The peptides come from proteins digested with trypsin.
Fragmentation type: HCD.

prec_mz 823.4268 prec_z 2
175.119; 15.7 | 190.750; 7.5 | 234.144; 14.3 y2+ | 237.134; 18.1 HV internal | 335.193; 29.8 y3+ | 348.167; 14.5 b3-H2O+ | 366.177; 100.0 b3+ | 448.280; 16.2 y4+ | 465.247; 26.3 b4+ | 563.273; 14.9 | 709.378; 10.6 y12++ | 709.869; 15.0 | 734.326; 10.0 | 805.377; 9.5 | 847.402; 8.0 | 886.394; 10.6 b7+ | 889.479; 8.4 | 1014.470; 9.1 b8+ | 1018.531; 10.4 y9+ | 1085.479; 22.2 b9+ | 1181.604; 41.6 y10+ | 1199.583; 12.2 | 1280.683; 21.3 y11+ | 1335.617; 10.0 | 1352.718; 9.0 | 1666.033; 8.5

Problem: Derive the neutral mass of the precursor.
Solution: Mass (neutral) 1644.839 Da, computed as (m/z − 1.00728) × 2.

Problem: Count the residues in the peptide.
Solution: The peptide has 14 residues.

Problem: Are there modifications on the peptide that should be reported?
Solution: No, there is none to report.

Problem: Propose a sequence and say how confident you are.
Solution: DLHVYEEQALITSK - 99%

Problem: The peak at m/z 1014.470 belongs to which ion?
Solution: m/z 1014.470 is assigned as b8+, that is, the first 8 residues (DLHVYEEQ), charge 1+.

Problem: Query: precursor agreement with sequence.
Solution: From the calculated m/z, 823.4252, an error of +1.9 ppm follows.

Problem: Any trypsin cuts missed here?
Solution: None were missed.

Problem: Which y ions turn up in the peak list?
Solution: y2, y3, y4, y9, y10, y11 and y12.